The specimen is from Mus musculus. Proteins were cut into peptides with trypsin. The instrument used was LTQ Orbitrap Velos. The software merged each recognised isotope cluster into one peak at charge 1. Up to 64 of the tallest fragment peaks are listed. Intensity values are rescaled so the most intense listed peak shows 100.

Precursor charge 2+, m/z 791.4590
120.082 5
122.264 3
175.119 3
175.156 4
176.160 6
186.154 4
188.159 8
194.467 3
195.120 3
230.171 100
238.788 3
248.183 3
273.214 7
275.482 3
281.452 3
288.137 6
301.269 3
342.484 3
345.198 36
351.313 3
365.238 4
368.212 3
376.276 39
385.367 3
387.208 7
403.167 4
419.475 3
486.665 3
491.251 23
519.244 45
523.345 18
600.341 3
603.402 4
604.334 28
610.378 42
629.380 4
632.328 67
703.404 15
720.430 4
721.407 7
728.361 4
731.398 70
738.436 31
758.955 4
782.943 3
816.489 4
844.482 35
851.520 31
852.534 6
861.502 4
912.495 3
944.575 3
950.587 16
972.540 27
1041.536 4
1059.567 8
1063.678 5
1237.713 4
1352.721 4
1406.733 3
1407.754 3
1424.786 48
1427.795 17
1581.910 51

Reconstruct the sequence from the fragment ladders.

Precursor at m/z 791.4590 and 2+, hence neutral mass 1580.903 Da.

The y series goes from the C-terminus, and its starting value is water plus a proton (19.018):
y1 376.276: +357.258 = K(+229.16)
y2 523.345: +147.069 = F
y3 610.378: +87.033 = S
y4 738.436: +128.058 = Q
y5 851.520: +113.084 = L/I
y6 950.587: +99.067 = V
y7 1063.678: +113.091 = L/I
y8 1237.713: +174.035 = C(+71.04)
Going from the last y ion to the whole peptide (MH+): 344.20 = D with the terminal +229.16

With a proton (1.007) as the starting point, the b ladder from the N-terminus reads:
b1 345.198: +344.191 = D with the terminal +229.16
b2 519.244: +174.046 = C(+71.04)
b3 632.328: +113.084 = L/I
b4 731.398: +99.070 = V
b5 844.482: +113.084 = L/I
b6 972.540: +128.058 = Q
b7 1059.567: +87.027 = S
The whole peptide (MH+ - H2O) lies 504.33 above the last b ion, matching a gap that fits F + K(+229.16) (order open)

The spectrum matches (tmt)-DC(pam)LVLQSFK(tmt), whose calculated mass is 1580.900 Da. The ladders do not distinguish L from I.

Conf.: almost certain
Fragment annotation:
- 230.17: tag ion
- 731.40: b4
- 632.33: b3
- 1581.91: parent
- 519.24: b2
- 610.38: y3
- 376.28: y1
- 345.20: b1
- 844.48: b5
- 738.44: y4
- 851.52: y5
- 604.33: a3
- 972.54: b6
- 491.25: a2
- 523.35: y2
- 950.59: y6
- 703.40: a4
- 1059.57: b7
- 721.41: y4-17
- 387.21: int(C(pam)LV)
- 288.14: int(C(pam)L)
- 120.08: imm. F
- 1063.68: y7
- 816.49: a5
- 720.43: y4-18
- 1237.71: y8
- 782.94: parent-17^2